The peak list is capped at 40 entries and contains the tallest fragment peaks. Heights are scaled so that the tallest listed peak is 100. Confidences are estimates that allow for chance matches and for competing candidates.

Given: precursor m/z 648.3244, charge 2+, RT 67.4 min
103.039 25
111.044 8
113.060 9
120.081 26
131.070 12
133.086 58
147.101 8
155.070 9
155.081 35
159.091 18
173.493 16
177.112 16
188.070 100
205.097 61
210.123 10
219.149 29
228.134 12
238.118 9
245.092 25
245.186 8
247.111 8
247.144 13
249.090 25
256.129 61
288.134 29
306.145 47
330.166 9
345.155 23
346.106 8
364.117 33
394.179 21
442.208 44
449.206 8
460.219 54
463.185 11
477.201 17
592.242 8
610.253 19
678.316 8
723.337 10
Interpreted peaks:
120.08	imm. F
155.08	int(PG)
159.09	imm. W
205.10	y1+
219.15	a2+
238.12	int(PGT-H2O)
247.11	int(VM(ox))
247.14	b2+
249.09	int(M(ox)T)
256.13	int(PGT)
288.13	y2-H2O+
306.15	y2+
330.17	int(TDL)
345.16	y3-H2O+
346.11	int(M(ox)TD-H2O)
364.12	int(M(ox)TD)
394.18	b3+
442.21	y4-H2O+
460.22	y4+
463.19	int(VM(ox)TD)
477.20	int(M(ox)TDL)
592.24	b5-H2O+
610.25	b5+
723.34	b6+
Match: FVM(ox)TDLLPGTW
Confidence: 99%
Formula: C61H90N12O17S
Backbone bonds with an ion: 7 of 10
Observed mass: 1294.634 Da
Stretches of unproven order: F1-V2, T4-D5, P8-G9

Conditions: Digestion protease: trypsin. MS/MS on Orbitrap Fusion, fragmentation by HCD.